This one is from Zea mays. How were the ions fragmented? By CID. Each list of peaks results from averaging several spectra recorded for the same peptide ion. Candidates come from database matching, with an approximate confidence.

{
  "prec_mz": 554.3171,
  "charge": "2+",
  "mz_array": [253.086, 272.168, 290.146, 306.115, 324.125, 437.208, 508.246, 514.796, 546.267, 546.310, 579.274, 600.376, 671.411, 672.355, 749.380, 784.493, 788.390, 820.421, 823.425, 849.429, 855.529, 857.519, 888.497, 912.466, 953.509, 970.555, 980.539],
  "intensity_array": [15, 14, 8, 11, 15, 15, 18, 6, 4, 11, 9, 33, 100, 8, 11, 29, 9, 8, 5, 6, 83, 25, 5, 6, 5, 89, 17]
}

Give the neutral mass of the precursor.
The calculation (m/z − 1.00728) × 2 returns 1106.620 Da.

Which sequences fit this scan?
HDAIAAGIAIR
Estimated confidence: 0.99
Also possible: n/a

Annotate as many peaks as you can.
b2 = 253.086; b6²⁺ = 290.146; b3-H2O = 306.115; b3 = 324.125; b4 = 437.208; b5 = 508.246; b6 = 579.274; y6 = 600.376; y7 = 671.411; b8 = 749.380; y8 = 784.493; b9 = 820.421; y9 = 855.529; y10 = 970.555

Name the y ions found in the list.
y6, y7, y8, y9 and y10.

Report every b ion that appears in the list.
b2, b3, b4, b5, b6, b8 and b9.

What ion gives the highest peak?
m/z 671.411 is y7: the last 7 residues (AAGIAIR), charge 1+.